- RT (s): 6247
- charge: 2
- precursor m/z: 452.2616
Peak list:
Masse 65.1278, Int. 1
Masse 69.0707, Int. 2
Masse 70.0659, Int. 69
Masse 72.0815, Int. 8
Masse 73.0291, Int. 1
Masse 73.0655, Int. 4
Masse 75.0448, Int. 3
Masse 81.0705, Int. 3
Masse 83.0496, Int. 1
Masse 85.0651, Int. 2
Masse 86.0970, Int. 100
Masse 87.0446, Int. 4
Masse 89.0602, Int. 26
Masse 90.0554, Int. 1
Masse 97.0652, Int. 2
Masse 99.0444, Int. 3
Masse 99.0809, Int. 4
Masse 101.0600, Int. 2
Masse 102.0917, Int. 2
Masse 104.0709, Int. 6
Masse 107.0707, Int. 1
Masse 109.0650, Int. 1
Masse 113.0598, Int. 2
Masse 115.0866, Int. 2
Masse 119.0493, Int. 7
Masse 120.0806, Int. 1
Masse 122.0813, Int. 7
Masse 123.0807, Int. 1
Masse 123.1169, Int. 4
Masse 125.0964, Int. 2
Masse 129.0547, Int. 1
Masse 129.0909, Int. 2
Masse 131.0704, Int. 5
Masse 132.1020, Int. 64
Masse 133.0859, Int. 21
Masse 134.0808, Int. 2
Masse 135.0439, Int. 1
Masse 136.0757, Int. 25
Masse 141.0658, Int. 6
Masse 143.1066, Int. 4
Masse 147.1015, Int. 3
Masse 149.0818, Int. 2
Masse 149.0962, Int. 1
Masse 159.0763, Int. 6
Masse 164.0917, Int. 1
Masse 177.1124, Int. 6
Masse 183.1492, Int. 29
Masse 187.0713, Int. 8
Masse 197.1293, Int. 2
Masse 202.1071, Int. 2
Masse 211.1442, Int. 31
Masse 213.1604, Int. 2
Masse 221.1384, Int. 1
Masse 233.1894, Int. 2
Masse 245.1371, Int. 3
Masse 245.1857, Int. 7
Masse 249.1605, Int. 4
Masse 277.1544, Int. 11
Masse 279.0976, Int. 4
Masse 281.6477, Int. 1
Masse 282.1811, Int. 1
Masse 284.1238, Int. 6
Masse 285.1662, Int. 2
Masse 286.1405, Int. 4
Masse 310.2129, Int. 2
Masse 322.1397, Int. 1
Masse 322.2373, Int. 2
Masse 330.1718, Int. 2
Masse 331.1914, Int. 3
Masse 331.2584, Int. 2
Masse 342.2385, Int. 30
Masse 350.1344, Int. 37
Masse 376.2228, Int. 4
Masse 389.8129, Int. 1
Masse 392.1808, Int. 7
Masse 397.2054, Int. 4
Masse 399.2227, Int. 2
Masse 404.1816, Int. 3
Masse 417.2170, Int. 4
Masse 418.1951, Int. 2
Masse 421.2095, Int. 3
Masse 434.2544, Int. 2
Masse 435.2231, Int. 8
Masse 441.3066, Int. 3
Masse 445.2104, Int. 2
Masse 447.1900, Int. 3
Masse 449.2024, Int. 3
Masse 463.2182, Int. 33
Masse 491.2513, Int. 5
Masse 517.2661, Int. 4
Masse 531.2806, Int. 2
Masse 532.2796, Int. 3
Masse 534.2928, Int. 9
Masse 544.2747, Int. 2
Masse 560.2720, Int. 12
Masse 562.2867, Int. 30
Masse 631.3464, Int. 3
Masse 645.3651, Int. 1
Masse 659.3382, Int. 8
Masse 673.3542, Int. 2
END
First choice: ADYLVPIL (0.99)
Molecular formula: C44H70N8O12
Calculated mass: 902.5113 Da
Cleavages seen: 6 of 7
Observed mass: 902.509 Da
Explained peaks:
ion	m/z
y1	132.1020
y2	245.1857
y3	342.2385
y4	441.3066
b2	187.0713
b3	350.1344
b4	463.2182
b5	562.2867
b6	659.3382
b4-H2O	445.2104
b5-H2O	544.2747
a2	159.0763
a3	322.1397
a4	435.2231
a5	534.2928
a6	631.3464
internal PI-CO	183.1492
internal VP	197.1293
internal PI	211.1442
internal LV	213.1604
internal YL-CO	249.1605
internal YL	277.1544
internal DY	279.0976
internal LVP	310.2129
internal YLV	376.2228
internal DYL	392.1808
internal DYLV	491.2513
immonium P	70.0659
immonium V	72.0815
immonium L/I	86.0970
immonium Y	136.0757

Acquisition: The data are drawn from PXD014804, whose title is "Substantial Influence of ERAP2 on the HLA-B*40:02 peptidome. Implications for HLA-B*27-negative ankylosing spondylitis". Derived from Homo sapiens. Conditions of this sample: strain: HMy2.C1R transfected with HLA-B*40:02; material: B lymphoblastoid cells; extract: HLA class I-bound peptides (W6/32 immunoaffinity, acid elution). Proteolytic digestion was not part of the sample preparation. Setup: Q Exactive, HCD.